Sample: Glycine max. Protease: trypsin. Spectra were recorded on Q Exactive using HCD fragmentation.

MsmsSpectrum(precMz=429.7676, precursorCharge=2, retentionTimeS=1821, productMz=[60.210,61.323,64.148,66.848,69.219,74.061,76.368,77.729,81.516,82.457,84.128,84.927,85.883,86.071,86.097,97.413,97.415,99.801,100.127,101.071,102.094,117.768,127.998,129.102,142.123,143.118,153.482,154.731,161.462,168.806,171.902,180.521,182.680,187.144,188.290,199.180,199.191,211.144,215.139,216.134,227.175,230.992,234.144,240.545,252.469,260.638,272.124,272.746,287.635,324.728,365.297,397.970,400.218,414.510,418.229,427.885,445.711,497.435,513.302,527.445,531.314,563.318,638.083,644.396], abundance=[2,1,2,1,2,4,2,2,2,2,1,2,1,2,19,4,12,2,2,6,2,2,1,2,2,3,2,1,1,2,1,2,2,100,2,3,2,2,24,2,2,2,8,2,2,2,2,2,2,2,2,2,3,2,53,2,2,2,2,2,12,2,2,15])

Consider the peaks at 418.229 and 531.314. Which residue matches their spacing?
The gap amounts to 113.085; the matching residue is leucine or isoleucine (L/I) at residue mass 113.084.

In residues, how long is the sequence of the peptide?
Peptide length = 8 residues.

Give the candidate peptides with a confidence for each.
- TLLLPSSK (95%)

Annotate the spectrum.
- 234.144: y2
- 418.229: y4
- 531.314: y5
- 644.396: y6
- 215.139: b2
- 129.102: y1-18
- 216.134: y2-18
- 400.218: y4-18
- 513.302: y5-18
- 74.061: a1
- 187.144: a2
- 199.180: int(LL-28)
- 211.144: int(LP)
- 227.175: int(LL)
- 272.124: int(PSS)
- 86.097: imm(L/I)